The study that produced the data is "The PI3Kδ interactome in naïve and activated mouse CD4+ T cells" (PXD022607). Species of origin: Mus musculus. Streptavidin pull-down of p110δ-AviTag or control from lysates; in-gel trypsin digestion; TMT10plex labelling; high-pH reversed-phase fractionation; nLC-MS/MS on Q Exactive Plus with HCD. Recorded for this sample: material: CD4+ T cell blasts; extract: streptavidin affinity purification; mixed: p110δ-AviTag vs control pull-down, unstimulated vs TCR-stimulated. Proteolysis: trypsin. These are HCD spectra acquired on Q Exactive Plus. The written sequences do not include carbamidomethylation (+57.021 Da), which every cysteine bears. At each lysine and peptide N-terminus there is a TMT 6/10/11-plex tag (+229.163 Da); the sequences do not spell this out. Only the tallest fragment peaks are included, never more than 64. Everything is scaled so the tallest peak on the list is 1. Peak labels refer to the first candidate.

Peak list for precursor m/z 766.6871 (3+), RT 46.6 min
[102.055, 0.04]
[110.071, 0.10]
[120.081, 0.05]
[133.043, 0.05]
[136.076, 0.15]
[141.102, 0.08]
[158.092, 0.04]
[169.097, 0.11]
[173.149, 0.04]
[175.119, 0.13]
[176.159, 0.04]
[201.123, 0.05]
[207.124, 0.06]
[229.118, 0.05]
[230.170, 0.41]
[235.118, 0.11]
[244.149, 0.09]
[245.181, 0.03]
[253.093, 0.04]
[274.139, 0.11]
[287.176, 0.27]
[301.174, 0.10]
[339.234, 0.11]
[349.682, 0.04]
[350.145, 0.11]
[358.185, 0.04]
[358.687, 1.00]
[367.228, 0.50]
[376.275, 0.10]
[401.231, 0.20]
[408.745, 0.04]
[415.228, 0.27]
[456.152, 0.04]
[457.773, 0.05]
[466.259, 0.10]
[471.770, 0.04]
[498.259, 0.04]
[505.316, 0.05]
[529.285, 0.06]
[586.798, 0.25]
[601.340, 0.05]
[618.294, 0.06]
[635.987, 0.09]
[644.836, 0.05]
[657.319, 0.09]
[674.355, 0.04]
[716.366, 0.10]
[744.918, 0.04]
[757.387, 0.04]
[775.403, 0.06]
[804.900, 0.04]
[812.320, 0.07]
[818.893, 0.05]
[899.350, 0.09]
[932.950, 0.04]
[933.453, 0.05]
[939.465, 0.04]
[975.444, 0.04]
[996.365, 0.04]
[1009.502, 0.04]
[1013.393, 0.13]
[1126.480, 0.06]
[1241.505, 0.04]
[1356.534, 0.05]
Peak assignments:
ion	m/z
y3 +PAS	274.139
y8	812.320
y9 +S	899.350
y10 +N	1013.393
y11 +I	1126.480
y12 +D	1241.505
y13 +D	1356.534
b1 +H	367.228
b3 +PH	601.340
b3++	301.174
b4 +D	716.366
b4++	358.687
b5++ +I	415.228
b6++ +I	471.770
b7++ +D	529.285
b8++ +D	586.798
b15++	932.950
y10-NH3	996.365
b4-H2O++	349.682
a1	339.234
internal-PA-CO	141.102
internal-PA	169.097
internal-DI-CO	201.123
internal-PH-CO	207.124
internal-DI	229.118
internal-PH	235.118
internal-HD	253.093
internal-PHD	350.145
immonium H	110.071
immonium C(cam)	133.043
intact tag	230.170
b15++ isotope	933.453
Putative peptide: HPHDIIDDINSGAVECPAS plus a sodium ion in place of a proton (+21.982 Da), site not determined (probable)
From protein: Large ribosomal subunit protein uL11 (Rpl12, P35979)
Location: 147-165
Neutral mass: 2297.039 Da